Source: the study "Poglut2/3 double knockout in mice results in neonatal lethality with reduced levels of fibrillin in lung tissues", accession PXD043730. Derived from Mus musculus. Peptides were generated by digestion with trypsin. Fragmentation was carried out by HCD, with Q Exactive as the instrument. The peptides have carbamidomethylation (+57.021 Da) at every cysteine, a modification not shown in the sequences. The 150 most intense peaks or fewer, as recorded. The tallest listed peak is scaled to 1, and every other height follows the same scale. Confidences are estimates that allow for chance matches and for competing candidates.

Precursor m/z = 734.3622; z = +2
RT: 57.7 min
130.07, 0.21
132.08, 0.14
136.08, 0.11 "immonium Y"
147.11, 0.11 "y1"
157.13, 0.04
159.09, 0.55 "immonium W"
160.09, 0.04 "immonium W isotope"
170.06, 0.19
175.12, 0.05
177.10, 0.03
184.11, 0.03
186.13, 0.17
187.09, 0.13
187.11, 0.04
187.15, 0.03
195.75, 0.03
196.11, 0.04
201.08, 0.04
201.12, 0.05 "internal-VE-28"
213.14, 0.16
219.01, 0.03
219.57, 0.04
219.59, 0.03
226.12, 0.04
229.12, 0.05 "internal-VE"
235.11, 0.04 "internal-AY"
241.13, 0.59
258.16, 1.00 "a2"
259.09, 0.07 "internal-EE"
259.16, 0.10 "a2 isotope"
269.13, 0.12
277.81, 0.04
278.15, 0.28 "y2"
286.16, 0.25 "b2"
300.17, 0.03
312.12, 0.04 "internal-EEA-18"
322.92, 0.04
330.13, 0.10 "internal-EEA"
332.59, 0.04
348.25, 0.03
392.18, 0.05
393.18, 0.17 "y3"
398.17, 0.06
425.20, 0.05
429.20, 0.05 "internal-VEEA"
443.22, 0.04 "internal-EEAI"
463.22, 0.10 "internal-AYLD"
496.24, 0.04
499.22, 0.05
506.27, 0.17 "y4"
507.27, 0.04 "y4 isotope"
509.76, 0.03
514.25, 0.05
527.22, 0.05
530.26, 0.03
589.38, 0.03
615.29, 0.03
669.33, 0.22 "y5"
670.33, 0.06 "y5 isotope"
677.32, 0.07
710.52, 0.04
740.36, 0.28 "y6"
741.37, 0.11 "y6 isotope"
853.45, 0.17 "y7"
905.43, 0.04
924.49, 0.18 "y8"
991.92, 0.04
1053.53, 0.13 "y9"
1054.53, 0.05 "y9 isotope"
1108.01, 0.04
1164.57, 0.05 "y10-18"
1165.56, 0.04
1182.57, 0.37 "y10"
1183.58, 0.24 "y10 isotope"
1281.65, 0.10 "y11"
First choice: WVEEAIAYLDMK (confidence 0.99)
Modified residues: none; Theoretical neutral mass: 1466.7116 Da; Cleavages seen: 11 of 11; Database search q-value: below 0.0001; Protein: C-C motif chemokine 7 (Ccl7, Q03366); Protein positions: 80-91; Taxon: Mus musculus; Order not shown by the fragments: none